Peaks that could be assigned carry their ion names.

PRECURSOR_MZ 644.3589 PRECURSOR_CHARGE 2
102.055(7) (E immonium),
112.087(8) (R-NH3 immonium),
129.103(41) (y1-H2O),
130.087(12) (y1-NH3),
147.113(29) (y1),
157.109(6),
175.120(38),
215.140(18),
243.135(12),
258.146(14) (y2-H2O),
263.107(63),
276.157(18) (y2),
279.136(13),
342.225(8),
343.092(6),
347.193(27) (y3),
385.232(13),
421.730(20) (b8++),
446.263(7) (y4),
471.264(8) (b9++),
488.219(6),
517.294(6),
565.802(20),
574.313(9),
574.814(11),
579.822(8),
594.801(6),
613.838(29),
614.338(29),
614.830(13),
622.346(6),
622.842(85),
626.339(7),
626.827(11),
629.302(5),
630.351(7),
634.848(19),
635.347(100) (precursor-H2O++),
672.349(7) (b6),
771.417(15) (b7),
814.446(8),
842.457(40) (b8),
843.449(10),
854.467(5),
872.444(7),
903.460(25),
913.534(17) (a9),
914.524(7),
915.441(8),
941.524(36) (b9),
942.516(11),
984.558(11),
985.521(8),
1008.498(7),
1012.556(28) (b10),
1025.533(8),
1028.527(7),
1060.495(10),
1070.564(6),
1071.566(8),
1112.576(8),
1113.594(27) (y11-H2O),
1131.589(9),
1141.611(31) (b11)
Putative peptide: RPTPYGVAVAEK [0.99]
Chemical formula: C58H94N16O17 | Calculated mass: 1286.6983 Da | Mass error: +3.8 ppm | Share of listed intensity explained: 44% | Protein: DNA processing protein (SAMN02745219_01321, A0A1M6EXR1) | Location: 123-134

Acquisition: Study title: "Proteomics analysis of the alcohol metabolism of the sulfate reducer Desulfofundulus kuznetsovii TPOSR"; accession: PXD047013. The sample was prepared from Desulfofundulus sp. TPOSR. Experimental condition: strain: TPOSR (DSM 110707); genome: GCF_011393055.1; material: cells; treatment: lactate (20 mM) as electron donor; time: mid-exponential phase. The protease here was trypsin. Instrument and fragmentation method: Orbitrap Exploris 480, HCD.